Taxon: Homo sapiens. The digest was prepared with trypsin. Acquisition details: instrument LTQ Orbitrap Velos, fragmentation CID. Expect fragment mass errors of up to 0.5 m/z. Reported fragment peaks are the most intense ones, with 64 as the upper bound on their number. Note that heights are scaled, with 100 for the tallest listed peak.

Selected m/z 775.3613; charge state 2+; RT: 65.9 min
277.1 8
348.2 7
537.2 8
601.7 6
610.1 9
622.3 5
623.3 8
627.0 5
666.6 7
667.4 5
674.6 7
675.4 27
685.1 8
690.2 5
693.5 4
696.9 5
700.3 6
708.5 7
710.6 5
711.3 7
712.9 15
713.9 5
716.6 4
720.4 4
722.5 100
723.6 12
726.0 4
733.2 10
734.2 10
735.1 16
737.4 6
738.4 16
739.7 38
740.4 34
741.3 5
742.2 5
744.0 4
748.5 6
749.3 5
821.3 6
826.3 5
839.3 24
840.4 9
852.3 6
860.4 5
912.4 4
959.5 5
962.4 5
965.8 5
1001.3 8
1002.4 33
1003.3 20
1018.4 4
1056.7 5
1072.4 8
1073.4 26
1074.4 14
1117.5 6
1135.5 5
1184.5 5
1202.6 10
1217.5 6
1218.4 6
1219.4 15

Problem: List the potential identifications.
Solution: EAFEAYTDHATYK(+4.03) (confidence 99%)

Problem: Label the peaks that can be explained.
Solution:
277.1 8 ?
348.2 7 b3
537.2 8 ?
601.7 6 y10^2+
610.1 9 ?
622.3 5 ?
623.3 8 y5
627.0 5 ?
666.6 7 ?
667.4 5 ?
674.6 7 ?
675.4 27 y11^2+
685.1 8 ?
690.2 5 ?
693.5 4 ?
696.9 5 ?
700.3 6 ?
708.5 7 ?
710.6 5 ?
711.3 7 b6
712.9 15 ?
713.9 5 ?
716.6 4 ?
720.4 4 y6-H2O
722.5 100 ?
723.6 12 ?
726.0 4 ?
733.2 10 ?
734.2 10 ?
735.1 16 ?
737.4 6 ?
738.4 16 y6
739.7 38 ?
740.4 34 ?
741.3 5 ?
742.2 5 ?
744.0 4 ?
748.5 6 ?
749.3 5 ?
821.3 6 y7-H2O
826.3 5 ?
839.3 24 y7
840.4 9 y7 isotope
852.3 6 ?
860.4 5 ?
912.4 4 ?
959.5 5 ?
962.4 5 ?
965.8 5 ?
1001.3 8 ?
1002.4 33 y8
1003.3 20 y8 isotope
1018.4 4 ?
1056.7 5 ?
1072.4 8 ?
1073.4 26 y9
1074.4 14 y9 isotope
1117.5 6 b10-H2O
1135.5 5 b10
1184.5 5 y10-H2O
1202.6 10 y10
1217.5 6 ?
1218.4 6 b11-H2O
1219.4 15 ?

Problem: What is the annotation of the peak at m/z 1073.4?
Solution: m/z 1073.4 is y9: the last 9 residues (AYTDHATYK), charge 1+.

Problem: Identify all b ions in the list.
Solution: b3, b6 and b10.

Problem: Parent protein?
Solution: Plexin-B2 (PLXNB2, O15031), residues 195 to 207.

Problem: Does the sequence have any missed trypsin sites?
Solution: The peptide contains none.